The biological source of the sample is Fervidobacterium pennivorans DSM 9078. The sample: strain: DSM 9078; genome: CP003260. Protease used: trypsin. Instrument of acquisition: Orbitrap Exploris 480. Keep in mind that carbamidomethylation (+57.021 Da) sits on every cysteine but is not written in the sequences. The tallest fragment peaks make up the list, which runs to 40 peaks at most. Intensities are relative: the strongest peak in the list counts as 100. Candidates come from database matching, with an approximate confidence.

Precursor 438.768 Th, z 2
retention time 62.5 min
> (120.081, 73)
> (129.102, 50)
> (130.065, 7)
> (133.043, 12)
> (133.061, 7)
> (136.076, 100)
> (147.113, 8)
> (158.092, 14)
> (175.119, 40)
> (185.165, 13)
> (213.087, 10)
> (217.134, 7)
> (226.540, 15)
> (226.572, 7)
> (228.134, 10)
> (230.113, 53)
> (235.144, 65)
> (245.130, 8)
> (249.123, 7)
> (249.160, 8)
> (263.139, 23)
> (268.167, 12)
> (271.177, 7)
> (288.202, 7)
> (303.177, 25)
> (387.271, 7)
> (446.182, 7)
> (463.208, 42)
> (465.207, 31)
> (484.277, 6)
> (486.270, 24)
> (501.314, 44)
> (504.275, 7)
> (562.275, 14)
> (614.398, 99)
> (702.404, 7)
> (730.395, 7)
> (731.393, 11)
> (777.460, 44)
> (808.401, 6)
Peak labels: 136.076 -> immonium Y, 158.092 -> y1-NH3, 175.119 -> y1, 228.134 -> int(IN), 235.144 -> a2, 245.130 -> b2-H2O, 263.139 -> b2, 271.177 -> y2-NH3, 288.202 -> y2, 387.271 -> y3, 501.314 -> y4, 614.398 -> y5, 777.460 -> y6
Peptide: VYINVIR
Conf.: secure, 99%
Modifications: none | Elemental formula: C41H69N11O10 | Monoisotopic mass: 875.5229 Da | Share of listed intensity explained: 50% | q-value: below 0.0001 | Observed mass: 875.521 Da | Cleavage: one end was not made by the enzyme | Residues the ladder does not order: none